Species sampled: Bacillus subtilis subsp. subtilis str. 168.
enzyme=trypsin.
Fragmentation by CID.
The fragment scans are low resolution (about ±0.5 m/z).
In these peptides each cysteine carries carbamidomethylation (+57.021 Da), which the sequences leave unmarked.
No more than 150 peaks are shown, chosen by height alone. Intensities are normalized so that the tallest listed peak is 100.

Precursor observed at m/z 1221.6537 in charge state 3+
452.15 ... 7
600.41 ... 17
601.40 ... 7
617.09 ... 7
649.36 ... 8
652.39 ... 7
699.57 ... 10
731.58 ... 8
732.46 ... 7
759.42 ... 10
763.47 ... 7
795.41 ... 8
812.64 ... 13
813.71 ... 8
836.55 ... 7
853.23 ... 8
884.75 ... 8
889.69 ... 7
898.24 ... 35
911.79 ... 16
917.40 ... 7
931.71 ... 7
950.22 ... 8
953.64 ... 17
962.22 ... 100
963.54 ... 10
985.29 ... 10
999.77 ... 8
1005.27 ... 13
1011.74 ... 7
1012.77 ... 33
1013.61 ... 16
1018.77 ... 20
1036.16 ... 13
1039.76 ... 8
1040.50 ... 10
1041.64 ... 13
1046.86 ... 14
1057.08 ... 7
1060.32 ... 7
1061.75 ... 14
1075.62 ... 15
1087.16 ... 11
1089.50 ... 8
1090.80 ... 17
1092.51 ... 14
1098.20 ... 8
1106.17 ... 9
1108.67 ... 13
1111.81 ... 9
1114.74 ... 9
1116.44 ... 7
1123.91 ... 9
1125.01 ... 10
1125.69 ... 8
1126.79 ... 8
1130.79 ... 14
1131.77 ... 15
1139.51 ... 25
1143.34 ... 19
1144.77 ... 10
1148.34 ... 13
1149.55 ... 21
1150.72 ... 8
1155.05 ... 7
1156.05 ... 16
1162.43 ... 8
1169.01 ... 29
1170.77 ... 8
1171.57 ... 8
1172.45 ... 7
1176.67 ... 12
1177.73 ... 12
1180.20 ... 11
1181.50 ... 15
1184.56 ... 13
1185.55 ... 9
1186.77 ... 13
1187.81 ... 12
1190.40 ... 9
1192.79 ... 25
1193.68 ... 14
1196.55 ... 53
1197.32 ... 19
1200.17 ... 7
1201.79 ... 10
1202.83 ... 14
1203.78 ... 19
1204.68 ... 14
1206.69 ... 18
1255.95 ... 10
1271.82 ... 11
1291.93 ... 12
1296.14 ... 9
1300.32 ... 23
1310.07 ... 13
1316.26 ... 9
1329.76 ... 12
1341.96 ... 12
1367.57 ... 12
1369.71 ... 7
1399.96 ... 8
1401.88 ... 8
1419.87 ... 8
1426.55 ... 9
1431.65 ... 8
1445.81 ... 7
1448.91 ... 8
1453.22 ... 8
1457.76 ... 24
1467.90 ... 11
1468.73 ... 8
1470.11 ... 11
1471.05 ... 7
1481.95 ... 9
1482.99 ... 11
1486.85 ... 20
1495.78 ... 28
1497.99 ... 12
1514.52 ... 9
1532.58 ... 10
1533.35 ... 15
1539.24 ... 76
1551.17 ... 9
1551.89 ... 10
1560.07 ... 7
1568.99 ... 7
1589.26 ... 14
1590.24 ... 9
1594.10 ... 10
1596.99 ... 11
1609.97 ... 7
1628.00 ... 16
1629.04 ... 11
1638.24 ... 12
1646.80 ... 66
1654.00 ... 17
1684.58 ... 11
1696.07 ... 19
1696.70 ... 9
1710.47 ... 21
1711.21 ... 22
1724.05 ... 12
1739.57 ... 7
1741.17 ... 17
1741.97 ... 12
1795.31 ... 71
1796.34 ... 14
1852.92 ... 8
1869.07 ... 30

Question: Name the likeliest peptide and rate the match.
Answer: NASVSQSQQDLIDQLLKPEVQESLTVLVDQLPK, firm, 99%

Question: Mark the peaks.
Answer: 600.41 is y5+; 601.40 is y5+ iso1; 699.57 is y6+; 812.64 is y7+; 813.71 is y7+ iso1; 898.24 is y16++; 911.79 is y8+; 962.22 is y17++; 1012.77 is y9+; 1013.61 is y9+ iso1; 1018.77 is y18++; 1125.69 is y10+; 1139.51 is y20++; 1196.55 is y21++; 1271.82 is b12+; 1310.07 is y23++; 1341.96 is y12+; 1367.57 is y24++; 1369.71 is b13-NH3+; 1426.55 is b26++; 1431.65 is y25++; 1470.11 is y13+; 1471.05 is y13+ iso1; 1482.99 is b27++; 1495.78 is y26++; 1532.58 is b28++; 1539.24 is y27++; 1568.99 is y14+; 1609.97 is b15-H2O+; 1628.00 is b15+; 1629.04 is b15+ iso1; 1646.80 is y29++; 1654.00 is b30++; 1696.07 is y30++; 1710.47 is b31++; 1739.57 is y31++; 1795.31 is y16+; 1796.34 is y16+ iso1; 1869.07 is b17+

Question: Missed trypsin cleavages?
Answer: None.

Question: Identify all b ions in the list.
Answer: b12, b15, b17, b26, b27, b28, b30 and b31.

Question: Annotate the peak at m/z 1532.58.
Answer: m/z 1532.58 is b28++: the first 28 residues (NASVSQSQQDLIDQLLKPEVQESLTVLV), charge 2+.